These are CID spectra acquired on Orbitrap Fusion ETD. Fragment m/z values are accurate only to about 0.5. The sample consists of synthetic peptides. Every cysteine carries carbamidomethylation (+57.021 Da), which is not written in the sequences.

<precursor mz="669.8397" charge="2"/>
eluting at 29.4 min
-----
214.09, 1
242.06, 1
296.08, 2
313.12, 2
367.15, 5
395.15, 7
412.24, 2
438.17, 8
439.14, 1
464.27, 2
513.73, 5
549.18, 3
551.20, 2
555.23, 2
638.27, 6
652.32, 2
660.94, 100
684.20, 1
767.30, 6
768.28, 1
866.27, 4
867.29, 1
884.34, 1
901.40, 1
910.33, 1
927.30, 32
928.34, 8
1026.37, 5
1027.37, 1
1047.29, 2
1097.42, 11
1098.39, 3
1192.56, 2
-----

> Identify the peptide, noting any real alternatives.
QIAVCESIYQK, 99%

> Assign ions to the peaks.
214.09 a2
242.06 b2
296.08 b3-NH3
313.12 b3
395.15 b4-NH3
412.24 b4
438.17 y3
439.14 y3 13C
464.27 y7^2
513.73 y8^2
549.18 y9^2
551.20 y4
555.23 b5-NH3
638.27 y5
660.94 precursor-H2O^2
684.20 b6-NH3
767.30 y6
768.28 y6 13C
884.34 b8-NH3
901.40 b8
910.33 y7-NH3
927.30 y7
928.34 y7 13C
1026.37 y8
1027.37 y8 13C
1047.29 b9-NH3
1097.42 y9
1098.39 y9 13C

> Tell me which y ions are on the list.
y3, y4, y5, y6, y7, y8 and y9.